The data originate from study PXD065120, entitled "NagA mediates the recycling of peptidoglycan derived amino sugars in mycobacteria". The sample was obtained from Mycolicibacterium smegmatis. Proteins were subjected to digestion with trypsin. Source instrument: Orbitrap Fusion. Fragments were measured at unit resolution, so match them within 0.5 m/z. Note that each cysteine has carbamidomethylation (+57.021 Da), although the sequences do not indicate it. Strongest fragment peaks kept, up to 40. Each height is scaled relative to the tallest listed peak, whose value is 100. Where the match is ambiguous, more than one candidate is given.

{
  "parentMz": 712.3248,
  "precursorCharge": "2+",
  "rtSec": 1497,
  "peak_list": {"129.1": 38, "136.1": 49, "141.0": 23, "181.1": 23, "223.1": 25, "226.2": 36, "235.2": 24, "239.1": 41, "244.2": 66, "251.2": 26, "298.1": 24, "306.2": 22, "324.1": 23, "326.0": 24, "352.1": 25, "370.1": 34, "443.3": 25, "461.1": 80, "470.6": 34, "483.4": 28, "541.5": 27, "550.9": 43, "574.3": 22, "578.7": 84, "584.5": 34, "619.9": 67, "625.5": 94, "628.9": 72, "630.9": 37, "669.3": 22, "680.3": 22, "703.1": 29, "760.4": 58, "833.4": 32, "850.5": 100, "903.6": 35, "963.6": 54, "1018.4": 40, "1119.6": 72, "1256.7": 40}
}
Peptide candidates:
1. YCHIGTGNYNPK (prob. 0.99)
Formula: C62H90N18O19S
Calculated mass: 1422.6350 Da
Precursor mass error: +0.0 ppm
Share of listed intensity explained: 35%
Protein's organism: Mycolicibacterium smegmatis
Measured neutral mass: 1422.635 Da
Stretches of unproven order: G5-N8, Y9-N10, P11-K12
Marked peaks:
y2: 244.2
y8: 850.5
y9: 963.6
y10²⁺: 550.9
y11²⁺: 630.9
b2: 324.1
b3: 461.1
b4: 574.3
b8: 903.6
y1-H2O: 129.1
y2-H2O: 226.2
b2-H2O: 306.2
b3-H2O: 443.3